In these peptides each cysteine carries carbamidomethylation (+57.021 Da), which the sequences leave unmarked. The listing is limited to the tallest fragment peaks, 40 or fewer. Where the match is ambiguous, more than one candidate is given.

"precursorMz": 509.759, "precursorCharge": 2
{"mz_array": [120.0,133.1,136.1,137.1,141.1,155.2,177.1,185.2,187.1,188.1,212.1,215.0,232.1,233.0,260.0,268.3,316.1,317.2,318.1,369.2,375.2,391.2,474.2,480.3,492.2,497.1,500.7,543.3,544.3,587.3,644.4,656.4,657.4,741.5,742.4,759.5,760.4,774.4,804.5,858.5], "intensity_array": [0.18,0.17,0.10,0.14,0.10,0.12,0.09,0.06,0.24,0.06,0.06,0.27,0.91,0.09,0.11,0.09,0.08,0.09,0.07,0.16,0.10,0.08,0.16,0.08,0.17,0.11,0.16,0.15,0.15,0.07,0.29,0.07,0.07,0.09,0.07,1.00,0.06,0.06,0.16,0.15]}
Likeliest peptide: CVDFQTLK[Label:13C(6)15N(2)] [very high, 99%]
Calculated monoisotopic mass: 1017.5045 Da; Explained intensity: 60%; Cleavages seen: 6 of 7; From protein: DNA replication licensing factor MCM5 (MCM5, P33992); Location: 221-228; Precursor neutral mass: 1017.503 Da; Order not shown by the fragments: F4-Q5
Matched peaks: 120.0 imm(F) | 133.1 a(1) | 137.1 y(1)-H2O | 155.2 y(1) | 232.1 a(2) | 260.0 b(2) | 268.3 y(2) | 369.2 y(3) | 375.2 b(3) | 480.3 y(4)-NH3 | 500.7 prec-H2O^2+ | 644.4 y(5) | 741.5 y(6)-H2O | 759.5 y(6) | 760.4 y(6) isotope | 858.5 y(7)

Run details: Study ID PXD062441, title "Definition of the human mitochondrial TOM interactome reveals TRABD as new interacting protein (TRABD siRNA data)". Origin (species): Homo sapiens. Experimental condition: strain: HEK293 Flp-In T-REx; material: whole cell lysate; medium: SILAC DMEM high glucose with 10% dialyzed FBS; time: 72 h after siRNA transfection; silac mix: TRABD siRNA versus non-targeting siRNA. Digested with trypsin. Setup: Orbitrap Ascend, HCD. Fragment masses are of low resolution, good to about 0.5 m/z.